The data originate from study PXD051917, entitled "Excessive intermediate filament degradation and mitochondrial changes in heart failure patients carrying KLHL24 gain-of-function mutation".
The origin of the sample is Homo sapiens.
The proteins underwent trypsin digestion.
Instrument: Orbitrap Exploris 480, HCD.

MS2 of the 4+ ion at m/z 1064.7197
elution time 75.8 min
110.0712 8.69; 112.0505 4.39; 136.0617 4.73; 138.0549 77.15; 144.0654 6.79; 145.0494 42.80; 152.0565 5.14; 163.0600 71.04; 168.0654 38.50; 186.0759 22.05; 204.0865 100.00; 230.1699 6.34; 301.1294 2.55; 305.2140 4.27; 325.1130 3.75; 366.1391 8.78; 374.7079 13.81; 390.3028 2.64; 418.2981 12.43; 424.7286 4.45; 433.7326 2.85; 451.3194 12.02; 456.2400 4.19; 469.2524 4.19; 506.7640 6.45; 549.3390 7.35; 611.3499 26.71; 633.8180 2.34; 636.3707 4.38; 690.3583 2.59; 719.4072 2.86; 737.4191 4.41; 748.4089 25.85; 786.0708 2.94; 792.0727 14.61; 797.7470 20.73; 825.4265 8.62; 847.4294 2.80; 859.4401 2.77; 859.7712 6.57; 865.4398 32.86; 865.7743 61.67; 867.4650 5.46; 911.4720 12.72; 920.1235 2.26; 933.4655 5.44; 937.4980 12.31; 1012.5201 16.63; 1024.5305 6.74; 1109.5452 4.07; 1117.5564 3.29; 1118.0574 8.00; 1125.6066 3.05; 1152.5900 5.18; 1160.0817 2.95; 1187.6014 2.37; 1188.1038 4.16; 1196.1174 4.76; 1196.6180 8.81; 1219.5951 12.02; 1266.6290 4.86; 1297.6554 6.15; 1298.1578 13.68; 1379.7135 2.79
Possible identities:
#1 [+304.2071]-LMSTEASQN[+1864.6342]ITYHC[+57.0215]K[+304.2071] (high)
Modified residues: a TMTpro tag on the N-terminus, an N-glycan of composition HexNAc2Hex9 on N9, carbamidomethylation on C14 and a TMTpro tag on K15 | Calculated mass: 4254.8561 Da | Protein match: Collagen alpha-1(I) chain (COL1A1, P02452) | Protein positions: 1357-1371 | Organism: Homo sapiens | Neutral mass: 4254.850 Da
Interpreted peaks: 110.0712 immonium H | 138.0549 oxonium HexNAc fragment | 144.0654 oxonium HexNAc fragment | 168.0654 oxonium HexNAc-2H2O | 186.0759 oxonium HexNAc-H2O | 204.0865 oxonium HexNAc | 301.1294 int(YH) | 305.2140 whole tag | 366.1391 oxonium HexHexNAc | 374.7079 y3++ | 390.3028 a1 | 418.2981 b1 | 451.3194 y1 | 456.2400 y4++ | 506.7640 y5++ | 549.3390 b2 | 611.3499 y2 | 636.3707 b3 | 719.4072 b4-H2O | 737.4191 b4 | 748.4089 y3 | 797.7470 Y0+++ | 865.4398 Y1+++ | 865.7743 Y1+++ iso1 | 911.4720 y4 | 937.4980 b6 | 1012.5201 y5 | 1024.5305 b7 | 1125.6066 y6 | 1152.5900 b8 | 1196.1174 Y0++ | 1196.6180 Y0++ iso1 | 1266.6290 b9 | 1297.6554 Y1++ | 1298.1578 Y1++ iso1 | 1379.7135 b10